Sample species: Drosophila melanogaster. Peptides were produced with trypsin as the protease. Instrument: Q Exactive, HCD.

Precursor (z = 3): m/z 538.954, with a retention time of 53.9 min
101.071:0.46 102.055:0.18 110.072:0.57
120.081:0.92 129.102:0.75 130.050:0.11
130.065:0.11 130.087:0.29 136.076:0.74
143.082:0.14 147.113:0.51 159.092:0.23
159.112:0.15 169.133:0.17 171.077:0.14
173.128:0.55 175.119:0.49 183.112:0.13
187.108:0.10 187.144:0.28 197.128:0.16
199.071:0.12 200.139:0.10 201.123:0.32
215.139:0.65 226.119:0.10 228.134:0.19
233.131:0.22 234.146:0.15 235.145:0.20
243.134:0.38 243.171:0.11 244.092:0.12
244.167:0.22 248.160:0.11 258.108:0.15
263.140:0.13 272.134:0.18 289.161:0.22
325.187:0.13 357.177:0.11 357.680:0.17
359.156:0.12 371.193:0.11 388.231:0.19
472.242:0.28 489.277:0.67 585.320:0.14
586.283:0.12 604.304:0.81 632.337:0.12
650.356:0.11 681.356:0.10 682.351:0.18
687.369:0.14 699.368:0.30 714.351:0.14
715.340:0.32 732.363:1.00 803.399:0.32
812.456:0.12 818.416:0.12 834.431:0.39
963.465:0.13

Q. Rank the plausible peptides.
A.
1. LTQELNLAQDTVNR (confident)

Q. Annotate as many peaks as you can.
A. y1 175.119; y2 289.161; y3 388.231; y4 489.277; y5 604.304; y6 732.363; y7 803.399; b2 215.139; b4 472.242; b5 585.320; b6 699.368; b7 812.456; y2-NH3 272.134; y6-H2O 714.351; y6-NH3 715.340; y6-H2O++ 357.680; b2-H2O 197.128; b3-H2O 325.187; b6-H2O 681.356; a2 187.144; int. TV-CO 173.128; int. TV-H2O 183.112; int. LN-CO 200.139; int. TV 201.123; int. LN 228.134; int. EL 243.134; int. QD 244.092; int. QE 258.108; int. ELN 357.177; int. TQE 359.156; int. QEL 371.193; imm(Q) 101.071; imm(E) 102.055

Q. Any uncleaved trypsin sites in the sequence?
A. None present.